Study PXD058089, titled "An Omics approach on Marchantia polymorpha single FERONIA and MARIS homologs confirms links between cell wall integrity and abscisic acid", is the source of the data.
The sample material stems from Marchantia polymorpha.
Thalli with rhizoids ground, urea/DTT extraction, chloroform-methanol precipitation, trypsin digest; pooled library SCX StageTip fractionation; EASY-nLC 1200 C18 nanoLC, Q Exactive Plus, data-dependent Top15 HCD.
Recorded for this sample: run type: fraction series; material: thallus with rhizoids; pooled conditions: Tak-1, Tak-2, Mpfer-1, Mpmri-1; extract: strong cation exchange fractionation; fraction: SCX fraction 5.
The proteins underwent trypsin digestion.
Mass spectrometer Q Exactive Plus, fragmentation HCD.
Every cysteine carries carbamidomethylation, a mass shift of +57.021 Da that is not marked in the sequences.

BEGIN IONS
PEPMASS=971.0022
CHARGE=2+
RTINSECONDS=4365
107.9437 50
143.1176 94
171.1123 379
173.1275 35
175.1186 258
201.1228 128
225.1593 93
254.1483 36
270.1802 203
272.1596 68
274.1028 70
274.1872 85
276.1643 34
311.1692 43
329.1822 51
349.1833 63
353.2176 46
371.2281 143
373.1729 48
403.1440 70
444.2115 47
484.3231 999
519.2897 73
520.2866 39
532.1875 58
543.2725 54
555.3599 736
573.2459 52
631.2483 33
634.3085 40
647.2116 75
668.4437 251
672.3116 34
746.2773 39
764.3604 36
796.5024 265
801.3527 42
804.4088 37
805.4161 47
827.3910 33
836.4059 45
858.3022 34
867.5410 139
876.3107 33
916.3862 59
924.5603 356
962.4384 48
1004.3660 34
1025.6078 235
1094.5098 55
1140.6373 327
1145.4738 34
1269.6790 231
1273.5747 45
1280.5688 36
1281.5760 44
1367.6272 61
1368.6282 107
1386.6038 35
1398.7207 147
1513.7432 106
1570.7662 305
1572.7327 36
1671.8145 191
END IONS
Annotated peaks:
m/z 175.1186: y1 +R
m/z 274.1872: y2 +V
m/z 484.3231: y4 +PI
m/z 555.3599: y5 +A
m/z 668.4437: y6 +I
m/z 796.5024: y7 +Q
m/z 867.5410: y8 +A
m/z 924.5603: y9 +G
m/z 1025.6078: y10 +T
m/z 1140.6373: y11 +D
m/z 1269.6790: y12 +E
m/z 1398.7207: y13 +E
m/z 1513.7432: y14 +D
m/z 1570.7662: y15 +G
m/z 1671.8145: y16 +T
m/z 836.4059: y16++
m/z 171.1123: b2 +VA
m/z 270.1802: b3 +V
m/z 371.2281: b4 +T
m/z 543.2725: b6 +GD
m/z 672.3116: b7 +E
m/z 801.3527: b8 +E
m/z 916.3862: b9 +D
m/z 353.2176: b4-H2O
m/z 1368.6282: b14-H2O
m/z 143.1176: a2
m/z 173.1275: int(VT-CO)
m/z 201.1228: int(VT)
m/z 254.1483: int(AVT-H2O)
m/z 272.1596: int(AVT)
m/z 274.1028: int(TGD)
m/z 329.1822: int(AVTG)
m/z 373.1729: int(VTGD)
m/z 403.1440: int(TGDE)
Candidate peptides:
1. VAVTGDEEDTGAQIAPIVR (0.99)
Mods: none; Elemental formula: C82H137N23O31; Monoisotopic mass: 1939.9851 Da; Mass error: +2.5 ppm; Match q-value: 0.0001; Source protein: RanBD1 domain-containing protein (AXG93_3105s1000, A0A176WK04); Location: 59-77; Neutral mass: 1939.990 Da